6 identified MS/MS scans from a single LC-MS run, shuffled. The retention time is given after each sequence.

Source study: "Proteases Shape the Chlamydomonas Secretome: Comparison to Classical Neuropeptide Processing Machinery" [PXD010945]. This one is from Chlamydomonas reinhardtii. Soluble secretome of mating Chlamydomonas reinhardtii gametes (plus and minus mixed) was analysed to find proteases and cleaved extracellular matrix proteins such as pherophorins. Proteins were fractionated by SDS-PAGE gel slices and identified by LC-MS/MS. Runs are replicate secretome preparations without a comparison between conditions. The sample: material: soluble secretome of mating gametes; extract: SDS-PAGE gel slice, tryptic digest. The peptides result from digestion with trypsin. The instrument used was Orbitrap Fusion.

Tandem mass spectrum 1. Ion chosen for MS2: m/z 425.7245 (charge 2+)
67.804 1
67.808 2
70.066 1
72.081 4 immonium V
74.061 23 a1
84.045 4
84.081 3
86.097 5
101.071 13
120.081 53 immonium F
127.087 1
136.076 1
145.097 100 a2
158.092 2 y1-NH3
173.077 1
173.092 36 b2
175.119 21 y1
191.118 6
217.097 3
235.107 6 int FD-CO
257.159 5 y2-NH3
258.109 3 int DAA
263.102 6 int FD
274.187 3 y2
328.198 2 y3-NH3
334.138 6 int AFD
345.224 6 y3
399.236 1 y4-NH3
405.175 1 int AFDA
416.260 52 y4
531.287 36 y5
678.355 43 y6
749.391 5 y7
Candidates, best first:
1) TAFDAAVR, 99%
Eluted at 49.0 min

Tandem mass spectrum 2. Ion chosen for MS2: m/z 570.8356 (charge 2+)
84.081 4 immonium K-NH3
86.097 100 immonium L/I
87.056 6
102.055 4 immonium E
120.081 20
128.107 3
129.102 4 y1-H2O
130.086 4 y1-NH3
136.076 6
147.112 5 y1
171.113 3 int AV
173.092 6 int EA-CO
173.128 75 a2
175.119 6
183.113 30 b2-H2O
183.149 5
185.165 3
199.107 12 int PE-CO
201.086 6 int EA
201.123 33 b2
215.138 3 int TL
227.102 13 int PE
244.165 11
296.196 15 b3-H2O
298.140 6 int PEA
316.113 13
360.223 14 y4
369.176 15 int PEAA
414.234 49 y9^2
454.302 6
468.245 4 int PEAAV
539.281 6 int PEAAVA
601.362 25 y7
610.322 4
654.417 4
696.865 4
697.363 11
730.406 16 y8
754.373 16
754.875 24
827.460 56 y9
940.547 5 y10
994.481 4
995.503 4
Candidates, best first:
1) VTLPEAAVAAAK, 99%
Eluted at 74.5 min

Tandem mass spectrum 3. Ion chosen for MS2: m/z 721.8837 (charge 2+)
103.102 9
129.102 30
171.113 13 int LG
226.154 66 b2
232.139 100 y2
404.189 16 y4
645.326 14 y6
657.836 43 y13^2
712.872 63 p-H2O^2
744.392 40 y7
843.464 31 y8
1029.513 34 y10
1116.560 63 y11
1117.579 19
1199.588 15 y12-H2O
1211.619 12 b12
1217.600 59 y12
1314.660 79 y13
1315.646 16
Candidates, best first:
1) KPTSGEVVQLGDGR, 99%
Eluted at 53.3 min

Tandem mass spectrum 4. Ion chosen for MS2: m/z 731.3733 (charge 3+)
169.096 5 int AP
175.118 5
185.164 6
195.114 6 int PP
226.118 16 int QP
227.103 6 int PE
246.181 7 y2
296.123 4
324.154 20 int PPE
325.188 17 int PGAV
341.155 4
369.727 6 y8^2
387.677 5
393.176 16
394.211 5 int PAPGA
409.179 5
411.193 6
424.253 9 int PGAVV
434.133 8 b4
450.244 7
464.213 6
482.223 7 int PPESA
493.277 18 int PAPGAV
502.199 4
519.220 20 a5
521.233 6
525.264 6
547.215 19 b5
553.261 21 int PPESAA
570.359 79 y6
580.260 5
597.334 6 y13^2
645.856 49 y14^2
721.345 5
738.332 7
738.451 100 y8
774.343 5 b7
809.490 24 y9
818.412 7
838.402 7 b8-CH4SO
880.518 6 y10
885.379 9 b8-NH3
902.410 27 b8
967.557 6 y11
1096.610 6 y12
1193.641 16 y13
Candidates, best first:
1) M[Oxidation]DNGILNQPPESAAPAPGAVVK, 99%
Eluted at 80.6 min

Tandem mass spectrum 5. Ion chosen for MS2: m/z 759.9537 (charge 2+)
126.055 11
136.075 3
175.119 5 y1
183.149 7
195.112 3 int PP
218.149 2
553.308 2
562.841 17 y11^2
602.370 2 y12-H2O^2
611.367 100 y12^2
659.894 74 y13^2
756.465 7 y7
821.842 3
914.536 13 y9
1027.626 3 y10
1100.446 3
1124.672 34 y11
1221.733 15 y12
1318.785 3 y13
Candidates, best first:
1) VTPPPLGTGLQVALR, 99%
Eluted at 105.3 min

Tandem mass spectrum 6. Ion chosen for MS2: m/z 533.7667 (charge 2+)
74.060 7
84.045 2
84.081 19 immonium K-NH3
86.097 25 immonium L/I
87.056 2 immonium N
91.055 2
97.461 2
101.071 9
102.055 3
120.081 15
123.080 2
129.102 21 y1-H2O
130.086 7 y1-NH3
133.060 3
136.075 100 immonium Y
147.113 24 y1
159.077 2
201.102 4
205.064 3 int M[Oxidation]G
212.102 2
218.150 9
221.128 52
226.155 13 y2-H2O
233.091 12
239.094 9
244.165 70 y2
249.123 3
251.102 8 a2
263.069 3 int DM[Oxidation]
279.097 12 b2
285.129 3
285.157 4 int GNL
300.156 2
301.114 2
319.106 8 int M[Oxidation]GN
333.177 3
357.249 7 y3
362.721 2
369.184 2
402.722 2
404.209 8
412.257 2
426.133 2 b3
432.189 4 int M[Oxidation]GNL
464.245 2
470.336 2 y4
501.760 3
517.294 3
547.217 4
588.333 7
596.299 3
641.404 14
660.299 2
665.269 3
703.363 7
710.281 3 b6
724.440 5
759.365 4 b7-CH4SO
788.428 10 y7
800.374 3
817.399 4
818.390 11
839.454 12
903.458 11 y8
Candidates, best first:
1) YDM[Oxidation]GNLLPK, 99%
Eluted at 64.0 min